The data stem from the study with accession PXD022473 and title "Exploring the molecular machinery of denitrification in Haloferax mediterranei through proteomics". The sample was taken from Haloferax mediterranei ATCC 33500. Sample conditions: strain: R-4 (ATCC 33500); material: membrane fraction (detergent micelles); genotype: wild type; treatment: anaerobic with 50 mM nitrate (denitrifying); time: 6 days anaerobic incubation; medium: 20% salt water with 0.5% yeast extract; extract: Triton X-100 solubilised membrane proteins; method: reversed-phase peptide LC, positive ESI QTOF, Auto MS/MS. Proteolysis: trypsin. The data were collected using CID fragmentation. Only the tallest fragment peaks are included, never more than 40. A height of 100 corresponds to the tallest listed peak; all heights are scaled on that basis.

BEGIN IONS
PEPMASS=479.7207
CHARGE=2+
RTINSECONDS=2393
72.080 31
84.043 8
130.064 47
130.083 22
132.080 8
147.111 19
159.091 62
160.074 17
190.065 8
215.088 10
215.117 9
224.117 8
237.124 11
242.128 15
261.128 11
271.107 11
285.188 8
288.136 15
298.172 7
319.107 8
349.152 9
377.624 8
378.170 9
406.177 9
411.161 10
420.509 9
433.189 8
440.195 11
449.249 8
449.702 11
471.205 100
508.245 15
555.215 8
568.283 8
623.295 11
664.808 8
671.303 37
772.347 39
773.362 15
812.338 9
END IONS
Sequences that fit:
* WTYTMEK: high
Theoretical neutral mass: 957.4266 Da | Precursor mass error: +0.3 ppm | Share of listed intensity explained: 47% | Organism: Haloferax mediterranei | Observed mass: 957.427 Da | Residues whose order the peaks leave open: T4-E6
Peak assignments: 84.043 (imm. E-18) | 147.111 (y(1)) | 159.091 (imm. W) | 288.136 (b(2)) | 378.170 (y(6)-17^2) | 433.189 (b(3)-18) | 471.205 (prec-17^2) | 508.245 (y(4)) | 671.303 (y(5)) | 772.347 (y(6)) | 812.338 (b(6))